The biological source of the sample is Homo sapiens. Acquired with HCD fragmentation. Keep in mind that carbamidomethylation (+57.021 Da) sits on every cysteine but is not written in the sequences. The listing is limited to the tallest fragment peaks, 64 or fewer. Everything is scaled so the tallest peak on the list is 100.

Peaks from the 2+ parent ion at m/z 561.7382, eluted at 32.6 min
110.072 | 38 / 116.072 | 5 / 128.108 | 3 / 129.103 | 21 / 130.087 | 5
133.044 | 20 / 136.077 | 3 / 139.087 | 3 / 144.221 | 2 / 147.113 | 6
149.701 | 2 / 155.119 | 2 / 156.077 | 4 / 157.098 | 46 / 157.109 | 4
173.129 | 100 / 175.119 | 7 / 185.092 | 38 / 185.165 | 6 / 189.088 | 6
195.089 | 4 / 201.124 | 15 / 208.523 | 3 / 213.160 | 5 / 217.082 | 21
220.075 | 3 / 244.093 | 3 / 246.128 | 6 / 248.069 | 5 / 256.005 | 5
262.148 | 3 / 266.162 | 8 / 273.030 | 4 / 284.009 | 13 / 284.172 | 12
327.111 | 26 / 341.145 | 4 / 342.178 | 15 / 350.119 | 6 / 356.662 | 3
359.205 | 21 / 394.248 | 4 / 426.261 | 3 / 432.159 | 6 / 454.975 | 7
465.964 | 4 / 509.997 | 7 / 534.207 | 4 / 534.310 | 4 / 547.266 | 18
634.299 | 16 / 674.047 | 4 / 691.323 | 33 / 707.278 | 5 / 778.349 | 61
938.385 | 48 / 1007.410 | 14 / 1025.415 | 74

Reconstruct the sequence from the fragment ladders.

Since the precursor at m/z 561.7382 has charge 2+, its neutral mass is 1121.462 Da.

y-ion series, C-terminus onward, starting at 19.018 (water plus a proton):
y1 175.119: +156.101 = R
y2 262.148: +87.029 = S
y3 359.205: +97.057 = P
y5 547.266: +188.061 = a mass that would fit G + M, or S + T
y6 634.299: +87.033 = S
y7 691.323: +57.024 = G
y8 778.349: +87.026 = S
y9 938.385: +160.036 = C(+57.02)
y10 1025.415: +87.030 = S
Gap from the last y ion to MH+: 97.05 = P

Starting from a proton (1.007), the b series reads from the N-terminus:
b2 185.092: +184.085 = a mass that would fit P + S
b4 432.159: +247.067 = a mass that would fit C(+57.02) + S

Reading, N- to C-terminus: PSCSGS{188.061}PSR (unresolved stretches are given as masses).

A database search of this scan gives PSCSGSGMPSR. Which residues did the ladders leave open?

The gap of 188.061 is GM, calculated 188.062.
Whole peptide: calculated 1121.459 Da, measured 1121.462.

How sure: high
Annotated peaks:
1025.42 → y10
778.35 → y8
938.39 → y9
157.10 → a2
185.09 → b2
691.32 → y7
327.11 → b3-H2O
359.21 → y3
133.04 → Imm-C(cam)
547.27 → y5
634.30 → y6
342.18 → y3-NH3
1007.41 → y10-H2O
175.12 → y1
432.16 → b4
248.07 → int SC
157.11 → y1-H2O
220.08 → int SC-CO
262.15 → y2